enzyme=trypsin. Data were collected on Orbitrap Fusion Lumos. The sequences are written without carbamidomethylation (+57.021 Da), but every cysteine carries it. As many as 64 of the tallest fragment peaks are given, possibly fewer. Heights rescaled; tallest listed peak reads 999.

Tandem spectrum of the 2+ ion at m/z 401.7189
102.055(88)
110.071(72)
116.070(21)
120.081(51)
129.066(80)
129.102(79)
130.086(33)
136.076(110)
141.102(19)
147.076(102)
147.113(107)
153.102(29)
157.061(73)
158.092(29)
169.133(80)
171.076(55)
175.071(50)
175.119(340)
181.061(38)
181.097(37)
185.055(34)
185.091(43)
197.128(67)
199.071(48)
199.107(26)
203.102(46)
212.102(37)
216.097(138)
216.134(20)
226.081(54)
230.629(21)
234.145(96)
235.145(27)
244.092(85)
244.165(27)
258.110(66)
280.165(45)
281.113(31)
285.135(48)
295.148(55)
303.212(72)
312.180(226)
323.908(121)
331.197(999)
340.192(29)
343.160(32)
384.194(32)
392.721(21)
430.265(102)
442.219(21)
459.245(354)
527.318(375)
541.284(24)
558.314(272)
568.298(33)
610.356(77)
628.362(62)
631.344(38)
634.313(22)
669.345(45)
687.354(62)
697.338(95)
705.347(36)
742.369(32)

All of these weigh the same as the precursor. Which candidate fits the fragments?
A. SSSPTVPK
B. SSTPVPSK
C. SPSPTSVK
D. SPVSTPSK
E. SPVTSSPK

B, namely SSTPVPSK.

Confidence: near certain
Explained peaks: 147.113 y1, 234.145 y2, 331.197 y3, 430.265 y4, 527.318 y5, 628.362 y6, 175.071 b2, 129.102 y1-H2O, 130.086 y1-NH3, 216.134 y2-H2O, 610.356 y6-H2O, 157.061 b2-H2O, 258.110 b3-H2O, 147.076 a2